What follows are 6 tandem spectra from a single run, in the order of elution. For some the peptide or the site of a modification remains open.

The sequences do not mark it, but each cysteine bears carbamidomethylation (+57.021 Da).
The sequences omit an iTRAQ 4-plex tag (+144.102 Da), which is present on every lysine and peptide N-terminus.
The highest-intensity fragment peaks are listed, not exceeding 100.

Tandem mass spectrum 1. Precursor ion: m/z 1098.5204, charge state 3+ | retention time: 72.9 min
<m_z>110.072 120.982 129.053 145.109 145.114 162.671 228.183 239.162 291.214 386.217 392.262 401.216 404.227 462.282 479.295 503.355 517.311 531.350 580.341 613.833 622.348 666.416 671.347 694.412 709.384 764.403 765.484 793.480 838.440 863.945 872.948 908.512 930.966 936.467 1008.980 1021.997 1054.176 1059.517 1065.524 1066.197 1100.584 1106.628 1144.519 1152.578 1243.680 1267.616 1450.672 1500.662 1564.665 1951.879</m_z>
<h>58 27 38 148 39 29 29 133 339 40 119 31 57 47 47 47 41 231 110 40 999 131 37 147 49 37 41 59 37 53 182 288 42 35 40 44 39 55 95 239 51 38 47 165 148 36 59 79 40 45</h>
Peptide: no confident match

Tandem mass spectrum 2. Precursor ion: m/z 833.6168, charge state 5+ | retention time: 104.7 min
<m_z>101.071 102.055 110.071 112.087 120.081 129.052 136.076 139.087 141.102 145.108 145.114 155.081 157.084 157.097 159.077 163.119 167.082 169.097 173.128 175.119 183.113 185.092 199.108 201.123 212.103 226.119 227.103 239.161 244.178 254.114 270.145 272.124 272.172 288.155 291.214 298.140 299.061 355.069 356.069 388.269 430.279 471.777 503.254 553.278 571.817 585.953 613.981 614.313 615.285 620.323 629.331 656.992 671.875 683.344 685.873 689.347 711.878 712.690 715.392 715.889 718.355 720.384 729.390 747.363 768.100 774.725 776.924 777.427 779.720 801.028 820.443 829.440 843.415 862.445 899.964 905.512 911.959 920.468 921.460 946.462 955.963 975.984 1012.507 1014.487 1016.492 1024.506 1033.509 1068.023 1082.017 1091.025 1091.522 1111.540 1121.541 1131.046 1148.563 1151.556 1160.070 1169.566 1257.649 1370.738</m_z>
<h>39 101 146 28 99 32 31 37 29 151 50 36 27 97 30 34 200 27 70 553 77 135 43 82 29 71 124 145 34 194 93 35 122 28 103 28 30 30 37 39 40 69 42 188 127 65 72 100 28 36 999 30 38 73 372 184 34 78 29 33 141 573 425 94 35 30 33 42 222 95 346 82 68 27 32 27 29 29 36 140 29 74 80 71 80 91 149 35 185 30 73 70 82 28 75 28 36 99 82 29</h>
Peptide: unidentified

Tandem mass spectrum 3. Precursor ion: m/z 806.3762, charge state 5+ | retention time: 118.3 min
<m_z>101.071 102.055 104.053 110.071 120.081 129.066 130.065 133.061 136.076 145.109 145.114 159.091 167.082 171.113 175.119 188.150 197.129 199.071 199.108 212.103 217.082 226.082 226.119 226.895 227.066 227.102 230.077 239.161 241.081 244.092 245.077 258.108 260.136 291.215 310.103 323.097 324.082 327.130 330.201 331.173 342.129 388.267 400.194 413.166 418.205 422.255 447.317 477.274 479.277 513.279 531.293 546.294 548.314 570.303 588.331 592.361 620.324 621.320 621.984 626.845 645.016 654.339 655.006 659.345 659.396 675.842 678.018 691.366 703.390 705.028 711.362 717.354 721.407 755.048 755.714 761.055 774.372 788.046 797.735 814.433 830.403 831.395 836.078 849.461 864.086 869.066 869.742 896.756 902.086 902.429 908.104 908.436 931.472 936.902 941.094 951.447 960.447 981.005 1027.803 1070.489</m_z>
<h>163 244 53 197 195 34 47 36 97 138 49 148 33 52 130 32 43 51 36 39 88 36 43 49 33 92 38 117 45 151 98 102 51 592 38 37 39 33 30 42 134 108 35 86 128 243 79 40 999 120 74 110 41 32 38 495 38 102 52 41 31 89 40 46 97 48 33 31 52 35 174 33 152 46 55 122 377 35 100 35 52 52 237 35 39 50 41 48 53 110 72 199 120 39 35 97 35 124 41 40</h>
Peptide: no reliable match

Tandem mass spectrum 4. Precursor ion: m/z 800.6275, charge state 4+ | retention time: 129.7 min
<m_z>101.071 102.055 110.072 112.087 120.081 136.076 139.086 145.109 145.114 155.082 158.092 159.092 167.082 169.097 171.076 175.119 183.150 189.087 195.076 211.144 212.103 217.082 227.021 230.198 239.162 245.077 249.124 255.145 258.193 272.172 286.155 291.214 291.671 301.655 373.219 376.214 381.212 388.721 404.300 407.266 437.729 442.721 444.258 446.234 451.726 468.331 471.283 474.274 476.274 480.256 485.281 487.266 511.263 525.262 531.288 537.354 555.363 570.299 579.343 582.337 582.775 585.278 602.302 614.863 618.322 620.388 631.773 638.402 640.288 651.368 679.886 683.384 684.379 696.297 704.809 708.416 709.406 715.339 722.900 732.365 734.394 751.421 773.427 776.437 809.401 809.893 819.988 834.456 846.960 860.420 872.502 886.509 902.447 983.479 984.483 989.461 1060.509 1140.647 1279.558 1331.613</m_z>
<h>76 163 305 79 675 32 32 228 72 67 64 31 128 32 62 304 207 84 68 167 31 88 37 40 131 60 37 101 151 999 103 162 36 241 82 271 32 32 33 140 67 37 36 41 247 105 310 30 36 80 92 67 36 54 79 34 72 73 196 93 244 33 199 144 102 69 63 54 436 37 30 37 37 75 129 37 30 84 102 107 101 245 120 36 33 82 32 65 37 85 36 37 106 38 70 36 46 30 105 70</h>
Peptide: no peptide assigned

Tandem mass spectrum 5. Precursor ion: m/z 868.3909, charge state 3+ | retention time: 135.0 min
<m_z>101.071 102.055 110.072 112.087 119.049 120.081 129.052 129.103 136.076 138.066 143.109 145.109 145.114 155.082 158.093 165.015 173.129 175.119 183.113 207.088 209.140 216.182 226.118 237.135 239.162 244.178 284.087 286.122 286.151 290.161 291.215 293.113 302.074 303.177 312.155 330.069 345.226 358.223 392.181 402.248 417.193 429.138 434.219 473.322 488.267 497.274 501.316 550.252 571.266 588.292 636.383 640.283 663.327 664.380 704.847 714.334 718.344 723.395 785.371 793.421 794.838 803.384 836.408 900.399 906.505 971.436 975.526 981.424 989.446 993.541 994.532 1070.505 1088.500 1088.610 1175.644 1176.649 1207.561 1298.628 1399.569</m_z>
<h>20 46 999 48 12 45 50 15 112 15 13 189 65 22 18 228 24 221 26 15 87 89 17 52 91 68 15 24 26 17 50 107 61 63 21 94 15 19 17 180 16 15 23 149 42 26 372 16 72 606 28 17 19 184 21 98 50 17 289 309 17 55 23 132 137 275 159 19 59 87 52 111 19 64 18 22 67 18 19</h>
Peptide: unidentified

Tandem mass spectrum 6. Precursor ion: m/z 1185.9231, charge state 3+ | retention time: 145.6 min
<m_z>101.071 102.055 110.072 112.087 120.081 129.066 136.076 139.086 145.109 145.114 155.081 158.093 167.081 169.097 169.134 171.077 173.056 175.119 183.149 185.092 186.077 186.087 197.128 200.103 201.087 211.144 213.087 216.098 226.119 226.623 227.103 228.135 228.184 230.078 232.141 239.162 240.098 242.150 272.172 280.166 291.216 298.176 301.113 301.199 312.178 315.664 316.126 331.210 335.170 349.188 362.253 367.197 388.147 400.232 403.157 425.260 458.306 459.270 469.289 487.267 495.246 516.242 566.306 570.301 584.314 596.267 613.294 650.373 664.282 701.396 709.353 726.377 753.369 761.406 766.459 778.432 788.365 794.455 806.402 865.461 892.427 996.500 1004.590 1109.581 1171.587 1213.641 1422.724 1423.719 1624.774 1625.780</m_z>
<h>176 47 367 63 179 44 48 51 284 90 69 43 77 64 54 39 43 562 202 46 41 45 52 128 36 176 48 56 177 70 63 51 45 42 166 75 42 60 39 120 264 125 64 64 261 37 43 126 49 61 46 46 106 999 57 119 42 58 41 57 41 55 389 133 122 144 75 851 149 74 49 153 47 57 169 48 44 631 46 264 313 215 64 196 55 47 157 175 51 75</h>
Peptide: no peptide assigned

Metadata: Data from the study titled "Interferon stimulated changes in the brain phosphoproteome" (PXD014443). Material from Mus musculus was analysed. The digesting enzyme was trypsin. MS/MS acquired on Q Exactive.